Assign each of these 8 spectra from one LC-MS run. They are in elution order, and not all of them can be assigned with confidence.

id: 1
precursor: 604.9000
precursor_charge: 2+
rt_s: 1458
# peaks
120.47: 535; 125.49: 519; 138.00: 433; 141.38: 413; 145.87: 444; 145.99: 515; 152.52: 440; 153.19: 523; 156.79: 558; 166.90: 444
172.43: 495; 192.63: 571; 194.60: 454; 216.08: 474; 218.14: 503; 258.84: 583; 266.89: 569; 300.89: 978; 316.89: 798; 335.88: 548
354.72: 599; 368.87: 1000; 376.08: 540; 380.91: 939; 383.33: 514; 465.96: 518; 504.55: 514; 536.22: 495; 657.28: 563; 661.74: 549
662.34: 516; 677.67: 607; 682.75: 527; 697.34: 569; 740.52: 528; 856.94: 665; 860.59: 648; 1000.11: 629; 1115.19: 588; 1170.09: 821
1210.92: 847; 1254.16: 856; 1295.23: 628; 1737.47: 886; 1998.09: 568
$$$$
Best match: no confident match
Precursor neutral mass: 1207.785 Da

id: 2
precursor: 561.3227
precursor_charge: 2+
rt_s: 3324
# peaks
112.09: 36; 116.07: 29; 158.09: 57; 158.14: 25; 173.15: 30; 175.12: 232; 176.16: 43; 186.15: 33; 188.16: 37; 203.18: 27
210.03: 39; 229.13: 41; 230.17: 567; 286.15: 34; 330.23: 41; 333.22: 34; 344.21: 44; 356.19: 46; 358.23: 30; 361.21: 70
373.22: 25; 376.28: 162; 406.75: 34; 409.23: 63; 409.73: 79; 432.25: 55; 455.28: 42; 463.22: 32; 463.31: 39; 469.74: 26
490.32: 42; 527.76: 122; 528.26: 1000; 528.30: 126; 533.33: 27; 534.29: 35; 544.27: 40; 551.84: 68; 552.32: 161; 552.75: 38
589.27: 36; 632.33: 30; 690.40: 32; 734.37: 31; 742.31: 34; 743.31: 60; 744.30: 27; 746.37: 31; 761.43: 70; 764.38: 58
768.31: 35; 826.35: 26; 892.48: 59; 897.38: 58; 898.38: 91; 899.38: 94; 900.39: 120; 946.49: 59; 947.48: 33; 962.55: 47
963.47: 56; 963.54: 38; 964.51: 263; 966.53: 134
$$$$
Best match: unknown
Precursor neutral mass: 1120.631 Da

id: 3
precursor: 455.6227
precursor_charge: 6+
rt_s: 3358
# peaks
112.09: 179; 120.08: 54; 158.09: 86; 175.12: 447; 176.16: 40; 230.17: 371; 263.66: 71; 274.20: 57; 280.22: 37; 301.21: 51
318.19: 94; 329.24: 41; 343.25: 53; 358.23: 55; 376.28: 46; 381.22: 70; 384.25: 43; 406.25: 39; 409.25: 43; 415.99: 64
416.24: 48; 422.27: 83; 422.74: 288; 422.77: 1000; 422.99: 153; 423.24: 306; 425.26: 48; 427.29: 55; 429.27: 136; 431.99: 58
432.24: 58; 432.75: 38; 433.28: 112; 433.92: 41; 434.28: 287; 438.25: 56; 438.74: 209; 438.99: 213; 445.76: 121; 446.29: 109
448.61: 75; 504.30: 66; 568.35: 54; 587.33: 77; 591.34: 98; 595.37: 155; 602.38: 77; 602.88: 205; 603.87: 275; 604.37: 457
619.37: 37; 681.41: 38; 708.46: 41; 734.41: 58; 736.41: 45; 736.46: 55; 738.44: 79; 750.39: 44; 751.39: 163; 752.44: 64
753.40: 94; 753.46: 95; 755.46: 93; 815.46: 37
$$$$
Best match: unknown
Precursor neutral mass: 2727.693 Da

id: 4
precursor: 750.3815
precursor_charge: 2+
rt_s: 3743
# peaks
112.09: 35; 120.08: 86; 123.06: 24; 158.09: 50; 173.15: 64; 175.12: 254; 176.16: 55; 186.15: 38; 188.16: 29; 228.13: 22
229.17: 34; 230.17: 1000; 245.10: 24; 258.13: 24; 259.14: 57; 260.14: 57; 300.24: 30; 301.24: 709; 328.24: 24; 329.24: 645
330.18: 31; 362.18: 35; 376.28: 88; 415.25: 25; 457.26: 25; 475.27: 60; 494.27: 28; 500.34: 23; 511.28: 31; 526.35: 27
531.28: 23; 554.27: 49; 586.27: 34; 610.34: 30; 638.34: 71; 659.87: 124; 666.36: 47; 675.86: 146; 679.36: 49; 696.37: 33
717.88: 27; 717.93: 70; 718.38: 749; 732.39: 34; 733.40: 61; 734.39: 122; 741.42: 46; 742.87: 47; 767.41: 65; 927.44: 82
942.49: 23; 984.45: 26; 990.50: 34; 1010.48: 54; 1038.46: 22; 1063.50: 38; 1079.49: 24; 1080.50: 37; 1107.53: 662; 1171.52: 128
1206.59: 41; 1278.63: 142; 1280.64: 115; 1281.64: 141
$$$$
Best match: (tmt)-VPM(ox)C(cam)TATFATR
ID confidence: high, 95%
Formula: C61[13C]4H107N16[15N]O19S2
Precursor neutral mass: 1498.748 Da
Fragment matches: 175.12 y1; 494.27 y4; 666.36 y6; 767.41 y7; 927.44 y8; 1171.52 y10; 586.27 y10++; 329.24 b1; 158.09 y1-NH3; 259.14 y2-NH3; 330.18 y3-NH3; 1010.48 y9-CH4SO; 1107.53 y10-CH4SO; 554.27 y10-CH4SO++; 942.49 b7-CH4SO; 1206.59 b9-H2O; 301.24 a1; 718.38 prec-CH4SO++; 112.09 immonium R-NH3; 120.08 immonium F; 230.17 cleaved tag

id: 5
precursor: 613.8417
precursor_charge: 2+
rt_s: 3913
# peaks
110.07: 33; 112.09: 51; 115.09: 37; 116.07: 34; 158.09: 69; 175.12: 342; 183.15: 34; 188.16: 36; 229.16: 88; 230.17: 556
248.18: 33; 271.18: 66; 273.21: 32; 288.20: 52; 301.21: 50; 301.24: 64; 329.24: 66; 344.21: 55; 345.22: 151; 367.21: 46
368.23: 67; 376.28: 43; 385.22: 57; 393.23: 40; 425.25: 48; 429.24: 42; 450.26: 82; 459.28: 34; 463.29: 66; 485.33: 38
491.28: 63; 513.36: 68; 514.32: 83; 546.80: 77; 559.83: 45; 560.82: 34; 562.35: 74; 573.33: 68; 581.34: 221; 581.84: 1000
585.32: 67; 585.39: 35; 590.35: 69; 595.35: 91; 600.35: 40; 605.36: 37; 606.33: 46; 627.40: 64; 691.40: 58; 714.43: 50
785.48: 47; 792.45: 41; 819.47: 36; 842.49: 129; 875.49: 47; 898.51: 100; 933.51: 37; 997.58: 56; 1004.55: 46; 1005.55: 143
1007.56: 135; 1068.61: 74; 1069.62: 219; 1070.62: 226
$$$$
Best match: (tmt)-NFVTTM(ox)LR
ID confidence: high, 95%
Formula: C51[13C]4H92N13[15N]O15S
Precursor neutral mass: 1225.669 Da
Fragment matches: 175.12 y1; 288.20 y2; 344.21 b1; 491.28 b2; 590.35 b3; 691.40 b4; 792.45 b5; 158.09 y1-NH3; 271.18 y2-NH3; 573.33 y5-CH4SO; 819.47 y7-CH4SO; 875.49 b6-CH4SO; 463.29 a2; 562.35 a3; 581.84 prec-CH4SO++; 112.09 immonium R-NH3; 230.17 cleaved tag
Apparently also in the isolation window: (tmt)-VNAISAGPIR [z=2] - 514.32 b3; 600.35 y6; 627.40 b4; 714.43 b5; 785.48 b6; 842.49 b7; 898.51 y9

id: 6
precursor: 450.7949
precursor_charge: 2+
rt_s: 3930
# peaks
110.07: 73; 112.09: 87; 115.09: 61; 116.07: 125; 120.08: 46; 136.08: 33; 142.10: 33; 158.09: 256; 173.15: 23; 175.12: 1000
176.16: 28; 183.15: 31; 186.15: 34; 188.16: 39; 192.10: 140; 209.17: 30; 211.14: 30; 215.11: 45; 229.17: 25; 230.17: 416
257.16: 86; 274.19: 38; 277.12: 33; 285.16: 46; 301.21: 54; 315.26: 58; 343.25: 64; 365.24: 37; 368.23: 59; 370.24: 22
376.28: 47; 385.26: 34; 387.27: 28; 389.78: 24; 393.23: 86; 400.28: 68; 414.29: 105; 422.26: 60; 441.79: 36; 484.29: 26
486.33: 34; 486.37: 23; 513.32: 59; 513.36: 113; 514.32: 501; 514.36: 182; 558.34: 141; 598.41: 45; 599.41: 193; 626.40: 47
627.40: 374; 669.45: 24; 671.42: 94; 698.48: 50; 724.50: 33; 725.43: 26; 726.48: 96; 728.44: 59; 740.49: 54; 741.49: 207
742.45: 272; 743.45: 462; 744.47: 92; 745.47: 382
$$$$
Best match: (tmt)-AAAALVR
ID confidence: moderate, 70%
Close rivals: none of these - very low, 30%
Precursor neutral mass: 899.575 Da
Fragment matches: 175.12 y1; 274.19 y2; 387.27 y3; 301.21 b1; 514.32 b4; 627.40 b5; 726.48 b6; 158.09 y1-NH3; 257.16 y2-NH3; 370.24 y3-NH3; 486.33 a4; 599.41 a5; 698.48 a6; 441.79 prec-H2O++; 112.09 immonium R-NH3; 230.17 cleaved tag

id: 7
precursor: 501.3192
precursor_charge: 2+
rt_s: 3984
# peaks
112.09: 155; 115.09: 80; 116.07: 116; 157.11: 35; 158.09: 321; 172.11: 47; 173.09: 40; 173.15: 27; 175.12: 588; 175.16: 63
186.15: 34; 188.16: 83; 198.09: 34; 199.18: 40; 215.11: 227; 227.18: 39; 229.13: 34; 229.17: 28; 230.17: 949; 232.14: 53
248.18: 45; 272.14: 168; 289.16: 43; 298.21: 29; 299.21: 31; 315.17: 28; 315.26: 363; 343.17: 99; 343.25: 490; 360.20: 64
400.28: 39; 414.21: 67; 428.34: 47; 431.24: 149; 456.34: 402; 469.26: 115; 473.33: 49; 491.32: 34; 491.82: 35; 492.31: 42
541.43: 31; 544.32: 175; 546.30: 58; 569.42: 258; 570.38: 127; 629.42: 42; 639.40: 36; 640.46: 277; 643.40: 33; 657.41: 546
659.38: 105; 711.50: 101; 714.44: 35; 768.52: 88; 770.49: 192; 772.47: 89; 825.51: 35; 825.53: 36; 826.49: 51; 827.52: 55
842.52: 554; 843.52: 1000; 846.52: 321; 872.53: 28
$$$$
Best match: (tmt)-LINSLGR
ID confidence: high, 90%
Formula: C41[13C]4H81N12[15N]O12
Precursor neutral mass: 1000.624 Da
Fragment matches: 175.12 y1; 232.14 y2; 546.30 y5; 659.38 y6; 343.25 b1; 456.34 b2; 570.38 b3; 657.41 b4; 827.52 b6; 157.11 y1-H2O; 158.09 y1-NH3; 215.11 y2-NH3; 639.40 b4-H2O; 315.26 a1; 428.34 a2; 629.42 a4; 492.31 prec-H2O++; 315.17 internal INS; 112.09 immonium R-NH3; 230.17 cleaved tag

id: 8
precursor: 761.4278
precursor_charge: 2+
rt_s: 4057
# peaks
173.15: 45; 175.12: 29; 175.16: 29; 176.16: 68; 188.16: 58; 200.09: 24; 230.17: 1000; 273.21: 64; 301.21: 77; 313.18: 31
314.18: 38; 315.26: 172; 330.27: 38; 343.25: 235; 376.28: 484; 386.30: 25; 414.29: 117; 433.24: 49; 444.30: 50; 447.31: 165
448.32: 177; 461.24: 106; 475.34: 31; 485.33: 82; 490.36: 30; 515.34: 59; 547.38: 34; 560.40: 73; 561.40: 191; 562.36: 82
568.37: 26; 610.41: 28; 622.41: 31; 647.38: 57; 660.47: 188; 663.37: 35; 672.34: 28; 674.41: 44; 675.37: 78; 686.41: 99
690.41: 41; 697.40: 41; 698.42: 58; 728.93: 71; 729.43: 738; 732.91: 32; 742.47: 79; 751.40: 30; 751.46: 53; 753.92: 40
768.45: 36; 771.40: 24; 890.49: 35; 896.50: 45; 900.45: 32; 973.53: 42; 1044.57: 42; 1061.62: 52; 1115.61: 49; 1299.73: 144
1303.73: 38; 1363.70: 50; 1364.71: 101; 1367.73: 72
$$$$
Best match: (tmt)-LAAM(ox)EAQWK(tmt)
ID confidence: high, 95%
Formula: C63[13C]8H114N14[15N]2O18S
Precursor neutral mass: 1520.841 Da
Fragment matches: 376.28 y1; 562.36 y2; 690.41 y3; 890.49 y5; 343.25 b1; 414.29 b2; 485.33 b3; 973.53 y6-CH4SO; 1044.57 y7-CH4SO; 1115.61 y8-CH4SO; 568.37 b4-CH4SO; 697.40 b5-CH4SO; 768.45 b6-CH4SO; 896.50 b7-CH4SO; 315.26 a1; 386.30 a2; 729.43 prec-CH4SO++; 230.17 cleaved tag

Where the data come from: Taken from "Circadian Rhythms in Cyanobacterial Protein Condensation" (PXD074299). Taxonomy: Synechococcus elongatus PCC 7942 = FACHB-805. Conditions of this sample: strain: PCC 7942; time: dusk; extract: insoluble pellet fraction. Digestion enzyme: trypsin. Instrument and fragmentation method: Orbitrap Fusion Lumos, HCD.